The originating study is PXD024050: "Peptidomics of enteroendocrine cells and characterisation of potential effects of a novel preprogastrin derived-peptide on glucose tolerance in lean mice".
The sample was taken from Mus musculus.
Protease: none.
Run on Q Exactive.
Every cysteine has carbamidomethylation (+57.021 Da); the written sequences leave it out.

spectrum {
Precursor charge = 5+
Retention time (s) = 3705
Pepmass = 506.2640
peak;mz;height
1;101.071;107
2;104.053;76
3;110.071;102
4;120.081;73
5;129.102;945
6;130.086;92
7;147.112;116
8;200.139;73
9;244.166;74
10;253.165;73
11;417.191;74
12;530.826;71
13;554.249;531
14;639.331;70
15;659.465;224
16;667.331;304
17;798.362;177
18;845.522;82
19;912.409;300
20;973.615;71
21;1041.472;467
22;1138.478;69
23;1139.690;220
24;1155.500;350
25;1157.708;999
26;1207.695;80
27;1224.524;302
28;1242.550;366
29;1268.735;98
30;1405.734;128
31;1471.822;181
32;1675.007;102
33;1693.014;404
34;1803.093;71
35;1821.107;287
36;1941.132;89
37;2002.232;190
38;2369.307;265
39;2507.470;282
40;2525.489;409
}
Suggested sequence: RMEHIMNENSQPSKADKKQKK
Confidence: 0.99
Mass error: +1.6 ppm | Bond coverage: 14 of 20 | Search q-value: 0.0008 | Observed mass: 2526.284 Da
Annotation:
  147.112 y(1)
  659.465 y(5)
  845.522 y(7)
  973.615 y(8)
  530.826 y(9)++
  1157.708 y(10)
  417.191 b(3)
  554.249 b(4)
  667.331 b(5)
  798.362 b(6)
  912.409 b(7)
  1041.472 b(8)
  1155.500 b(9)
  1242.550 b(10)
  129.102 y(1)-H2O
  130.086 y(1)-NH3
  1139.690 y(10)-H2O
  1268.735 y(11)-NH3
  1138.478 b(9)-NH3
  1224.524 b(10)-H2O
  200.139 internal KA
  101.071 imm(Q)
  104.053 imm(M)
  110.071 imm(H)